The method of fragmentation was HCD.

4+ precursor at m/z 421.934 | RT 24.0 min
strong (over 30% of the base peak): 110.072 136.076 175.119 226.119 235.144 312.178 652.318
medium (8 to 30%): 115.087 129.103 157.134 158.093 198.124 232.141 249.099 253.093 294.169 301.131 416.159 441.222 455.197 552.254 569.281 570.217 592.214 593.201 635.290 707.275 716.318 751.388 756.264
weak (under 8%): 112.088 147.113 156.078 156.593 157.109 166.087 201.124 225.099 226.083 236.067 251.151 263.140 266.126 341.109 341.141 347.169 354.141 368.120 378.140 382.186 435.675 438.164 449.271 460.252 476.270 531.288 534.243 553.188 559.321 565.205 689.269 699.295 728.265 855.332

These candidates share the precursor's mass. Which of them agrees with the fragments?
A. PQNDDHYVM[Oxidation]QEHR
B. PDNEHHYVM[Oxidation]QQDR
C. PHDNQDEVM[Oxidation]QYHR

A. The b and y ion matches total 11 for A, 1 for B and 5 for C.

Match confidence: 0.99
Fragment ions: y1 175.119 | y2 312.178 | y2++ 156.593 | y3 441.222 | y4 569.281 | y5 716.318 | b2 226.119 | b5 570.217 | b6 707.275 | b6++ 354.141 | b7++ 435.675 | y1-H2O 157.109 | y1-NH3 158.093 | y2-H2O 294.169 | y4-NH3 552.254 | y5-CH4SO 652.318 | y5-NH3 699.295 | y6-CH4SO 751.388 | b4-NH3 438.164 | b5-NH3 553.188 | b6-H2O 689.269 | a2 198.124 | int(DH-CO) 225.099 | int(YV-CO) 235.144 | int(DH) 253.093 | int(YV) 263.140 | int(HY) 301.131 | int(DDH) 368.120 | int(DHY) 416.159 | H immonium 110.072 | R-NH3 immonium 112.088 | Y immonium 136.076